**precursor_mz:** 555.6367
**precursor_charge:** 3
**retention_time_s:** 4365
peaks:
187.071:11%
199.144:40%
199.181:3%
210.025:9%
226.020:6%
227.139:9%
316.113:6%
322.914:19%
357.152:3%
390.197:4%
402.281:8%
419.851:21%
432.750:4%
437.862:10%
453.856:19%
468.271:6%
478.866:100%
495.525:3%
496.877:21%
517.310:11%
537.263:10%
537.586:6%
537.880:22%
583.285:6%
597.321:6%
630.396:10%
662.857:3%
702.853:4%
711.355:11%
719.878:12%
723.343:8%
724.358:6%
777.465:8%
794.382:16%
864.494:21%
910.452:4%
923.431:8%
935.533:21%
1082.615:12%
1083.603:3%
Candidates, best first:
1. [Acetyl]-ALNNKFASFIDKVR	strong
Modified residues: acetylation on the N-terminus
Chemical formula: C76H121N21O21
Calculated mass: 1663.9046 Da
Error: -9.8 ppm
Share of listed intensity explained: 30%
Cleavages seen: 8 of 13
Order not fixed by the main ion series: A1-L2, N3-K5, K12-R14
Peak assignments: y3+ at 402.281; y4+ at 517.310; y5+ at 630.396; y6+ at 777.465; y7+ at 864.494; y7++ at 432.750; y8+ at 935.533; y8++ at 468.271; y9+ at 1082.615; b2+ at 227.139; a2+ at 199.144

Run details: This one is from Homo sapiens. Sample conditions: material: exosomes (extracellular vesicles) from AML blasts; clinical group: acute myeloid leukemia; method: LC-MS/MS, Q Exactive. Enzyme used for proteolysis: trypsin. The experiment used HCD for fragmentation.